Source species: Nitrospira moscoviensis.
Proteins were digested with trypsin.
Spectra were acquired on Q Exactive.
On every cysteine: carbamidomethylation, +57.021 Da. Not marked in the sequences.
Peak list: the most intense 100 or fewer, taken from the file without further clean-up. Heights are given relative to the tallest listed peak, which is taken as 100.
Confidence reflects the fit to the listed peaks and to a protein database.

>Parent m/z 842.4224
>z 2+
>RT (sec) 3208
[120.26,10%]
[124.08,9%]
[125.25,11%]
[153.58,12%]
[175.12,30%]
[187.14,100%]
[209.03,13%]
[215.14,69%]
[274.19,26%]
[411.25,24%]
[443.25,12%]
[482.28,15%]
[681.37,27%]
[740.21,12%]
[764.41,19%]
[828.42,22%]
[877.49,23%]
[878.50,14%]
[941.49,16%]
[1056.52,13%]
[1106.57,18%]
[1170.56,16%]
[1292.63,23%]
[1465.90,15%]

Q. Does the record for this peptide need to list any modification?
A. Yes. Modification list: oxidation on M9.

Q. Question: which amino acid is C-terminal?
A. Arginine (R).

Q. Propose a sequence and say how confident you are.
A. TLLDANDLM[Oxidation]AQAHVR
Reliability: 99%

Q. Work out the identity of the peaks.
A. 175.12 = y1, 187.14 = a2, 215.14 = b2, 274.19 = y2, 411.25 = y3, 443.25 = b4, 482.28 = y4, 681.37 = y6, 828.42 = y7, 877.49 = y8-CH4SO, 941.49 = y8, 1056.52 = y9, 1106.57 = y10-CH4SO, 1170.56 = y10, 1292.63 = y12-CH4SO

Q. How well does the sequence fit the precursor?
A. Against the calculated m/z of 842.4278, the error is -6.4 ppm.